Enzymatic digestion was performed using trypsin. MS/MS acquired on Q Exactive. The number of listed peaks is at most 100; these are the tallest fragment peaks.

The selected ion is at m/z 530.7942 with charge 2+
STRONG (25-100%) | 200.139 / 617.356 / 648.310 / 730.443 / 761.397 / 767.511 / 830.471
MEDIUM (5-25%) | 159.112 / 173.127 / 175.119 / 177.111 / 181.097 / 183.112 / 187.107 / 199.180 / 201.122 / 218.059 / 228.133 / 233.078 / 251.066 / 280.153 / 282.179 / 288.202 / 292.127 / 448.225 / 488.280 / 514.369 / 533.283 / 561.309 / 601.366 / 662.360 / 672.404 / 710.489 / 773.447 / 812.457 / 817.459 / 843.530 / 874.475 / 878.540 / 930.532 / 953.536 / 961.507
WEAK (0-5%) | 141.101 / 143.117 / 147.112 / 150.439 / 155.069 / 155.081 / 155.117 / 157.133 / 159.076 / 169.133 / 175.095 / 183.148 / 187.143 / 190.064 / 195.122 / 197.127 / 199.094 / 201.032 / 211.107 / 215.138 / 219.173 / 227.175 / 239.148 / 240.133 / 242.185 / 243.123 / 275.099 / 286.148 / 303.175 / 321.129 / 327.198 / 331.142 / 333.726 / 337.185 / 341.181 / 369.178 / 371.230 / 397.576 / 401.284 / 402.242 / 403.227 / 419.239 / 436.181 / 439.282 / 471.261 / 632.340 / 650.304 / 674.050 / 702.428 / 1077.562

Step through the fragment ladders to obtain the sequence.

The precursor m/z of 530.7942 at charge 2+ translates to a neutral mass of 1059.574 Da.

With water plus a proton (19.018) as the starting point, the y ladder from the C-terminus reads:
y1 175.119: +156.101 = R
y2 303.175: +128.056 = Q
y3 402.242: +99.067 = V
y4 533.283: +131.041 = M
y5 648.310: +115.027 = D
y6 761.397: +113.087 = L/I
y7 874.475: +113.078 = L/I
y8 961.507: +87.032 = S
MH+ minus the last y ion: 99.07 = V

Record: peptide VSLIDMVQR, matched; mass 1059.575 Da, calculated. The masses do not tell L from I, so that choice is not read from the ladders.

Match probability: 0.99
Annotation:
y_1: 175.119
y_2: 303.175
y_3: 402.242
y_4: 533.283
y_5: 648.310
y_6: 761.397
y_7: 874.475
y_8: 961.507
b_2: 187.107
y_2-17: 286.148
b_3-18: 282.179
a_2: 159.112